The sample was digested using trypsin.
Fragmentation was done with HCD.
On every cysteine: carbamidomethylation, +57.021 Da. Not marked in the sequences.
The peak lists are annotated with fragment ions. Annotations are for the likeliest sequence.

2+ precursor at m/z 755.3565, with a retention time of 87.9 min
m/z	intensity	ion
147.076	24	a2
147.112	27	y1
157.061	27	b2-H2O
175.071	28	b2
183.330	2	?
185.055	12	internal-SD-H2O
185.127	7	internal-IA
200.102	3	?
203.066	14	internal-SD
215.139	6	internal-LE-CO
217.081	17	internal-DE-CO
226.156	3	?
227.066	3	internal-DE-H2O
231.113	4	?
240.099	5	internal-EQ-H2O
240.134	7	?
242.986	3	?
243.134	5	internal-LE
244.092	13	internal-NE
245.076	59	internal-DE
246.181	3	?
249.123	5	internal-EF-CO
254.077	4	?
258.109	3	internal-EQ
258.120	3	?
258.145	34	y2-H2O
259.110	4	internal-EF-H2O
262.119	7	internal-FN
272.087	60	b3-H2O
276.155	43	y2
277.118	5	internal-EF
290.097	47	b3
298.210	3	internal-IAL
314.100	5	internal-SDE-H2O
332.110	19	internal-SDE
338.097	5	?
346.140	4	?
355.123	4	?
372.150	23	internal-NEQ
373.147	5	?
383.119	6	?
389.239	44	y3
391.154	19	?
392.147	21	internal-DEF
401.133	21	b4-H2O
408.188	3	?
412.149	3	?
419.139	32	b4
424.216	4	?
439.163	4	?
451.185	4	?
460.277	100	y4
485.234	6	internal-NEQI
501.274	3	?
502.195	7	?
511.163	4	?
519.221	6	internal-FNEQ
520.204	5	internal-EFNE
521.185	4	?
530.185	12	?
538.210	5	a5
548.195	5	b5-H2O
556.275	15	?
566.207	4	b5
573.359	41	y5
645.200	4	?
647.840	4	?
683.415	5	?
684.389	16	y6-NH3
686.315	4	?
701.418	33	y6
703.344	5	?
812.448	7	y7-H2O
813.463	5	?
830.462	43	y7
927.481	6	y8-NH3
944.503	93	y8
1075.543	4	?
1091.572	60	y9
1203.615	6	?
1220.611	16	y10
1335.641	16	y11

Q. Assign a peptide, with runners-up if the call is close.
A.
1. SSDEFNEQIALEK - 99%

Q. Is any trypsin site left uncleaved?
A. There are none.

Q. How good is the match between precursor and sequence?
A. From the calculated m/z, 755.3570, an error of -0.7 ppm follows.

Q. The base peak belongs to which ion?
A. m/z 460.277 = y4; the last 4 residues (ALEK), charge 1+.

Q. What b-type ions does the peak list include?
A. b2, b3, b4 and b5.